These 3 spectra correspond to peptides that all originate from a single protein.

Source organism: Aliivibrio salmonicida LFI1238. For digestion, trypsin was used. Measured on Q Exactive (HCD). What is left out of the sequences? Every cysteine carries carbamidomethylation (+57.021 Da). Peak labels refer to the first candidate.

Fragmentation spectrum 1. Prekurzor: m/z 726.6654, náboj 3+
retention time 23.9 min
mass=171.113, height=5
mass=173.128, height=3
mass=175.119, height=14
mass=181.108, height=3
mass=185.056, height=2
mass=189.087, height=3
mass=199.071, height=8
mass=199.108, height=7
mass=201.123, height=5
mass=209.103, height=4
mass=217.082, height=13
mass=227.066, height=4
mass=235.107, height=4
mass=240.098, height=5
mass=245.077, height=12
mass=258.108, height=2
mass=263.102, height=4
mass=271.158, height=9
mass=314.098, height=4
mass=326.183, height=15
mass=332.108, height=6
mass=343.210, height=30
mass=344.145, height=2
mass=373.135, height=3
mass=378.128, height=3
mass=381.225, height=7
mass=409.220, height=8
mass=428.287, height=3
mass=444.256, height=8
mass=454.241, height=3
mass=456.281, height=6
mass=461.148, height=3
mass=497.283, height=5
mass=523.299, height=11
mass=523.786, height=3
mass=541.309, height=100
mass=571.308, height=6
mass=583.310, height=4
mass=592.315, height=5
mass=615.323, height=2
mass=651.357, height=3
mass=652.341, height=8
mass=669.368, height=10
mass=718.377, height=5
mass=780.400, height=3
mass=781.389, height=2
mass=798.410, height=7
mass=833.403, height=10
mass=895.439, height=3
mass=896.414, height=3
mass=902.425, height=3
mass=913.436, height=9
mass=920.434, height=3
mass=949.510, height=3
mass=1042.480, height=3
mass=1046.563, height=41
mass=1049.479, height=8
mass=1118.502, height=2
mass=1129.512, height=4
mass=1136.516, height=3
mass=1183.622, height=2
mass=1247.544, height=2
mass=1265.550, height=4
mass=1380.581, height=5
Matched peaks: 171.11 (int. PT-CO) | 175.12 (y1) | 189.09 (int. SE-CO) | 199.07 (int. SE-H2O) | 199.11 (int. PT) | 217.08 (int. SE) | 227.07 (int. ED-H2O) | 235.11 (int. DF-CO) | 240.10 (int. EQ-H2O) | 245.08 (int. ED) | 258.11 (int. EQ) | 263.10 (int. DF) | 271.16 (y5²⁺) | 314.10 (int. DSE-H2O) | 326.18 (y3-NH3) | 332.11 (int. DSE) | 343.21 (y3) | 344.15 (int. DID) | 373.14 (int. DEQ) | 378.13 (int. DFD) | 428.29 (a4) | 444.26 (y4) | 456.28 (b4) | 461.15 (int. ESED) | 523.30 (y5-H2O) | 541.31 (y5) | 571.31 (b5) | 651.36 (y6-H2O) | 652.34 (y6-NH3) | 669.37 (y6) | 718.38 (b6) | 780.40 (y7-H2O) | 781.39 (y7-NH3) | 798.41 (y7) | 833.40 (b7) | 896.41 (y8-NH3) | 902.43 (b8-H2O) | 913.44 (y8) | 920.43 (b8) | 1042.48 (y9) | 1049.48 (b9) | 1118.50 (b10-H2O) | 1129.51 (y10) | 1136.52 (b10) | 1247.54 (b11-H2O) | 1265.55 (b11) | 1380.58 (b12)
What it could be:
1) KVDIDFDSESEDEQPTPAR (prob. 99%)

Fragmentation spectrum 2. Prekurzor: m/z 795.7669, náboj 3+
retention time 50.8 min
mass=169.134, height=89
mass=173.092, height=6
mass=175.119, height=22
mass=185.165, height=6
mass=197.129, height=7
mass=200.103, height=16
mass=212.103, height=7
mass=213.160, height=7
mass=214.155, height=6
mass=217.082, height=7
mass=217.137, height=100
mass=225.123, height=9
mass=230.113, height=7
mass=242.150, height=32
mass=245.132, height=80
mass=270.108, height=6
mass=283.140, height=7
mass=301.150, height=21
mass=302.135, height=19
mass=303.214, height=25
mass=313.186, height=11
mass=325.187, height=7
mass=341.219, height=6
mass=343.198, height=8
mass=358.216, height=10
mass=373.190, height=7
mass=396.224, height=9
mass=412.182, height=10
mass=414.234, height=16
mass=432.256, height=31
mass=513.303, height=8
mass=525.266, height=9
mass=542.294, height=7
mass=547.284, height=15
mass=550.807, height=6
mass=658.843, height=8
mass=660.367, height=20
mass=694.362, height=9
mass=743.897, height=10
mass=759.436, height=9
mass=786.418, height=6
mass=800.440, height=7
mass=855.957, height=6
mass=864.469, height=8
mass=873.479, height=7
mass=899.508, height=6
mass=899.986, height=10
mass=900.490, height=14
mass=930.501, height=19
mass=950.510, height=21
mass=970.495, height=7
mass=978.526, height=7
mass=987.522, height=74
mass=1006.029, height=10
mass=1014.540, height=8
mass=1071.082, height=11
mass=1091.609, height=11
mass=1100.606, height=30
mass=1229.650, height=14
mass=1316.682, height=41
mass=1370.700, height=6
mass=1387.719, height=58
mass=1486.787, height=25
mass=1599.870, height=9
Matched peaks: 173.09 (int. TA) | 175.12 (y1) | 185.17 (int. LV-CO) | 200.10 (int. AQ) | 212.10 (int. QT-H2O) | 213.16 (int. LV) | 214.16 (int. LQ-CO) | 217.08 (int. SE) | 217.14 (a2) | 230.11 (int. QT) | 242.15 (int. LQ) | 245.13 (b2) | 283.14 (int. QTA-H2O) | 301.15 (int. QTA) | 303.21 (y2) | 313.19 (int. AQL) | 325.19 (int. LQT-H2O) | 341.22 (int. QLV) | 343.20 (int. LQT) | 358.22 (b3) | 373.19 (int. MLQ) | 414.23 (int. LQTA) | 432.26 (y3) | 542.29 (y10-NH3²⁺) | 547.28 (y4) | 550.81 (y10²⁺) | 658.84 (y12²⁺) | 660.37 (y5) | 694.36 (y13²⁺) | 743.90 (y14²⁺) | 759.44 (y6) | 786.42 (b7) | 800.44 (y15²⁺) | 855.96 (y16-NH3²⁺) | 864.47 (y16²⁺) | 873.48 (y7) | 899.51 (b8) | 899.99 (y17²⁺) | 900.49 (y17²⁺+i) | 930.50 (y8) | 950.51 (y18²⁺) | 970.50 (y9-NH3) | 987.52 (y9) | 1006.03 (y19-NH3²⁺) | 1014.54 (y19²⁺) | 1071.08 (y20²⁺) | 1100.61 (y10) | 1229.65 (y11) | 1316.68 (y12) | 1370.70 (y13-NH3) | 1387.72 (y13) | 1486.79 (y14) | 1599.87 (y15)
What it could be:
1) LMLQTAQLVASELGGNVLDEKR (prob. 99%)

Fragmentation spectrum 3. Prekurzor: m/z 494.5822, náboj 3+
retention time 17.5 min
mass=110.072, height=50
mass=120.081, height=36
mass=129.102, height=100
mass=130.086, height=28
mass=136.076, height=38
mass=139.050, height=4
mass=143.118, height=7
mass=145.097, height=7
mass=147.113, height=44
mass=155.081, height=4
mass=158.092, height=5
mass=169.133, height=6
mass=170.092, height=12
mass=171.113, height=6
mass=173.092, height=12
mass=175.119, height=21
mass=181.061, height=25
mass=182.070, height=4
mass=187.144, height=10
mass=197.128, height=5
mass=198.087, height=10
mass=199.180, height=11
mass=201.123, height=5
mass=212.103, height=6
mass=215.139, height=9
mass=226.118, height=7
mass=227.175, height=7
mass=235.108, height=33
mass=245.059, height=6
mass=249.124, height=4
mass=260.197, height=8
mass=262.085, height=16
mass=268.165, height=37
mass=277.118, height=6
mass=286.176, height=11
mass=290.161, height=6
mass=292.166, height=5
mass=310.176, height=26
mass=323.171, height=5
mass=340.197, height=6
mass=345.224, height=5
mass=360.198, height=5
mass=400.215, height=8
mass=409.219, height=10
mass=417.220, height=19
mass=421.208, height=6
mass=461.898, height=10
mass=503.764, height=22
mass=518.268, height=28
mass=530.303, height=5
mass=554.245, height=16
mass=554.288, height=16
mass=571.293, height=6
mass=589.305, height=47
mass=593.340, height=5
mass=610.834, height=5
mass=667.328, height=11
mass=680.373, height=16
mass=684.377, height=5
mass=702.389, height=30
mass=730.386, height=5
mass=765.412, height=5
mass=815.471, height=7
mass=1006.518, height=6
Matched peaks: 129.10 (y1-H2O) | 130.09 (y1-NH3) | 136.08 (imm(Y)) | 147.11 (y1) | 198.09 (b2-CH4SO) | 245.06 (b2-NH3) | 262.09 (b2) | 292.17 (y2-H2O) | 310.18 (y2) | 340.20 (int. PNK) | 421.21 (y3-H2O) | 503.76 (y8²⁺) | 554.25 (y4) | 554.29 (y9²⁺) | 610.83 (y10²⁺) | 667.33 (y5) | 1006.52 (y8)
What it could be:
1) NM(ox)LTPNKIDEYK (prob. 99%)

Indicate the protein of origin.
Cell division protein ZipA (zipA, B6EJQ7).

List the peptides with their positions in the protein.
KVDIDFDSESEDEQPTPAR (38-56), LMLQTAQLVASELGGNVLDEKR (267-288), NMLTPNKIDEYK (289-300).

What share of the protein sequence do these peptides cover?
Of 308 residues, they cover 53 (17%).